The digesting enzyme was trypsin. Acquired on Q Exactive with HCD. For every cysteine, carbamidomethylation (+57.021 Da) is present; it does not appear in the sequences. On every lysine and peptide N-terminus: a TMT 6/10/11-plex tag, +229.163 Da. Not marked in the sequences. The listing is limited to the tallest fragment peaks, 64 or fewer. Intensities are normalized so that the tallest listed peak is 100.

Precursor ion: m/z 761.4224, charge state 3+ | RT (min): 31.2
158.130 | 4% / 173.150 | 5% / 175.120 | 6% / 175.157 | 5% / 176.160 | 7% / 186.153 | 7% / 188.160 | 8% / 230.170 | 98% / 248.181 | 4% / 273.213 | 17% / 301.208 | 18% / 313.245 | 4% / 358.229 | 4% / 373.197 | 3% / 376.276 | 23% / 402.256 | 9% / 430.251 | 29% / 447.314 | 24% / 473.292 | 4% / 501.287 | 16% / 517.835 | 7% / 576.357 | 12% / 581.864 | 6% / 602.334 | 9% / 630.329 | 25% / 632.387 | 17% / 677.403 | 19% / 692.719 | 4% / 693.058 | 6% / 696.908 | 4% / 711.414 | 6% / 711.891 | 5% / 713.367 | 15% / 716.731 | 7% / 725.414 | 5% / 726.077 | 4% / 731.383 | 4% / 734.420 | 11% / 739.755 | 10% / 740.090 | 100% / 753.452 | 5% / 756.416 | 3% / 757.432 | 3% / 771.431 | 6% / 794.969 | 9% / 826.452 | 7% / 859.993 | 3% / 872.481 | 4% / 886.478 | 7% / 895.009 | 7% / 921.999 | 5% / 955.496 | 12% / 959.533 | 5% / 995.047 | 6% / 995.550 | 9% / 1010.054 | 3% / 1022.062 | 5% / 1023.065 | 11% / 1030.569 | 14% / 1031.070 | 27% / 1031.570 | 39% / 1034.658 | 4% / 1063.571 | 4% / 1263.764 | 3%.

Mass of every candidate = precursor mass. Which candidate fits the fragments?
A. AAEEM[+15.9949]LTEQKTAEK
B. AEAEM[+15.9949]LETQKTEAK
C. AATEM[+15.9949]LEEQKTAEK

Answer: B (AEAEM[+15.9949]LETQKTEAK). The counts of b and y ions that match are 11 for A, 15 for B and 9 for C.

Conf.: 0.99
Annotation: cleaved tag = 230.170, a1 = 273.213, b1 = 301.208, y1 = 376.276, a2 = 402.256, b2 = 430.251, y2 = 447.314, a3 = 473.292, b3 = 501.287, y5++ = 517.835, y3 = 576.357, y6++ = 581.864, a4 = 602.334, b4 = 630.329, y7++ = 632.387, y4 = 677.403, y8++ = 696.908, b5-CH4SO = 713.367, parent-CH4SO+++ = 740.090, y9++ = 753.452, b6-CH4SO = 826.452, b7-CH4SO = 955.496, y5 = 1034.658, y7 = 1263.764